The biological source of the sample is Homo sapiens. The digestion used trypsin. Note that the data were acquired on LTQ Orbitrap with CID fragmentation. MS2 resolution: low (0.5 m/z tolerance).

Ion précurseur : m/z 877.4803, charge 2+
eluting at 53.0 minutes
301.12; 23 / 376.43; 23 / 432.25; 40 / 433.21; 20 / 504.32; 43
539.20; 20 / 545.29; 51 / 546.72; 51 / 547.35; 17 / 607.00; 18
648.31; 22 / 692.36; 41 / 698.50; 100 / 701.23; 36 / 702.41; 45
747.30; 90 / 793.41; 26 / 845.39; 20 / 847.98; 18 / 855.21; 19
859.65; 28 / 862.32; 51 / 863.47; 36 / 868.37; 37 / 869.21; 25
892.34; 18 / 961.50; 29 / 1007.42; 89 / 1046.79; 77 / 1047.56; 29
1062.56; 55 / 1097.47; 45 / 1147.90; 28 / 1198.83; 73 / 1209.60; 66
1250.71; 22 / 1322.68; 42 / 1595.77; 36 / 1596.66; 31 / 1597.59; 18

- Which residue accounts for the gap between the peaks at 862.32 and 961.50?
  The gap equals 99.18 and corresponds to valine (V), which has a residue mass of 99.07.

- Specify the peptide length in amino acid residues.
  Residue count: 12.

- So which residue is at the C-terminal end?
  K = lysine.

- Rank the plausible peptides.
  (+229.16)-AMLFTVDNEAGK(+229.16) [firm]

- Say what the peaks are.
  301.12 b1, 376.43 y1, 432.25 b2, 504.32 y3, 545.29 b3, 692.36 b4, 747.30 y5, 793.41 b5, 845.39 y6-NH3, 862.32 y6, 863.47 y6 iso1, 868.37 parent-H2O^2, 892.34 b6, 961.50 y7, 1007.42 b7, 1062.56 y8, 1209.60 y9, 1250.71 b9, 1322.68 y10

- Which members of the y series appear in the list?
  y1, y3, y5, y6, y7, y8, y9 and y10.

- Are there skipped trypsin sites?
  Zero missed sites.

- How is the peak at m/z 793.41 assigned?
  The ion b5 gives the peak at m/z 793.41; it corresponds to the first 5 residues (AMLFT), charge 1+.